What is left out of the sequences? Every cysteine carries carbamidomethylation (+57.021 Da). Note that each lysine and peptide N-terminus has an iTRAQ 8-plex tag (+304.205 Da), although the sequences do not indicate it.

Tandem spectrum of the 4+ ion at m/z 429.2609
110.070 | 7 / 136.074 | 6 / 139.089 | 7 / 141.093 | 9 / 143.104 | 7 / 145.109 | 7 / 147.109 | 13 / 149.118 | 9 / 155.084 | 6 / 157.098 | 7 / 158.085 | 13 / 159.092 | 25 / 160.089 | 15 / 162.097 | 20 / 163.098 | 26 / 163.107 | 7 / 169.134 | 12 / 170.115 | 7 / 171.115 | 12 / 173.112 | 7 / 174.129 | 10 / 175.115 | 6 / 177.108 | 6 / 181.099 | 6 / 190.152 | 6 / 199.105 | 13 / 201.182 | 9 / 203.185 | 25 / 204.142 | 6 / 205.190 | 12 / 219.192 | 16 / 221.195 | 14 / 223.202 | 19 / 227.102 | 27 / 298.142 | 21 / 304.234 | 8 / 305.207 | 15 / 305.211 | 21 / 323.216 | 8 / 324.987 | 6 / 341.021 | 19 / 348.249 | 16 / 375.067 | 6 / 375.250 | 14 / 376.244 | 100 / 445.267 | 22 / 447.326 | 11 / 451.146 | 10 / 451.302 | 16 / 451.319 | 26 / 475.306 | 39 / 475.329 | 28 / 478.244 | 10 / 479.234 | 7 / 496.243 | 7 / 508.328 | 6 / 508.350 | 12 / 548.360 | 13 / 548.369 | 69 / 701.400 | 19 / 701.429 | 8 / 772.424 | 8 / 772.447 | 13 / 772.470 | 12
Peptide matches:
* AVPEAPTPVPK - 0.98
Chemical formula: C65[13C]14H132N18[15N]2O21; Monoisotopic mass: 1713.0286 Da; Error: -8.2 ppm; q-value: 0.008; From protein: Titin (TTN, A0ABI8A553); Protein's organism: Felis catus; Precursor neutral mass: 1713.014 Da
Fragment annotation: 305.21 = cleaved tag; 348.25 = a1; 376.24 = b1; 447.33 = a2; 451.32 = y1; 548.37 = y2; 701.40 = b4; 772.45 = b5

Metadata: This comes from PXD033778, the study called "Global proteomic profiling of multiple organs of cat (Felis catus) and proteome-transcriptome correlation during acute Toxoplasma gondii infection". Taxon: Felis catus. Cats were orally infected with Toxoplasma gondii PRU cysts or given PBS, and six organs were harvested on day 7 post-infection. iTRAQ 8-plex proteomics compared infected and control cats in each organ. Digestion of the proteins employed trypsin. Instrument for these spectra: TripleTOF 5600.